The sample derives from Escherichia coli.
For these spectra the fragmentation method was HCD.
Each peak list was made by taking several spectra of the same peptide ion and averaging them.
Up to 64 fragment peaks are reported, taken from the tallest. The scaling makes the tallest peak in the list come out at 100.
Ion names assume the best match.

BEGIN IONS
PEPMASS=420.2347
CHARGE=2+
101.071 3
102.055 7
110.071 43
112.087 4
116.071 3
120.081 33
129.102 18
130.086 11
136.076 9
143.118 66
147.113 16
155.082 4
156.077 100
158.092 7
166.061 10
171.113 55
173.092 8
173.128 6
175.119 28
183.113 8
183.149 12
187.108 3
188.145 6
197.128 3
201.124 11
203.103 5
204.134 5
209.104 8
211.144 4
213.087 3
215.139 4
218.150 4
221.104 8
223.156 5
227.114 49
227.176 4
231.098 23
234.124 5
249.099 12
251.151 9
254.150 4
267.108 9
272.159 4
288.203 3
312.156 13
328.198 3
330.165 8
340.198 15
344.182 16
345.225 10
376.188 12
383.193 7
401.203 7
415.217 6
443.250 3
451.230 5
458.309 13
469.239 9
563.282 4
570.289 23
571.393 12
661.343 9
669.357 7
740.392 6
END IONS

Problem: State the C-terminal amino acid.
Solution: Histidine, symbol H.

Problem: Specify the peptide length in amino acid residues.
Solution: The peptide is 8 residues long.

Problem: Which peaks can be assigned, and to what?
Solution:
102.06 → imm. E
110.07 → imm. H
143.12 → a2
156.08 → y1
171.11 → b2
173.13 → internal-VT-CO
183.11 → internal-VT-H2O
201.12 → internal-VT
203.10 → internal-TE-CO
209.10 → y2-H2O
213.09 → internal-TE-H2O
227.11 → y2
231.10 → internal-TE
254.15 → internal-AVT-H2O
272.16 → internal-AVT
312.16 → internal-VTE-H2O
330.17 → internal-VTE
340.20 → y3
344.18 → internal-TEL
401.20 → internal-AVTE
415.22 → internal-TELA
443.25 → internal-VTEL
451.23 → y4-H2O
469.24 → y4
570.29 → y5
669.36 → y6
740.39 → y7

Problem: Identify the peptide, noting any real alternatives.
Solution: VAVTELAH
Confidence: firm

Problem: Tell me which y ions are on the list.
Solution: y1, y2, y3, y4, y5, y6 and y7.

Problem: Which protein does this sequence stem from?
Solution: Beta-ketoacyl-[acyl-carrier-protein] synthase III (fabH, P0A6R0), residues 215 to 222.

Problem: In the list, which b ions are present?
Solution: b2.

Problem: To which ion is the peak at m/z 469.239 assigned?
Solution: m/z 469.239 represents y4, namely the last 4 residues (ELAH), charge 1+.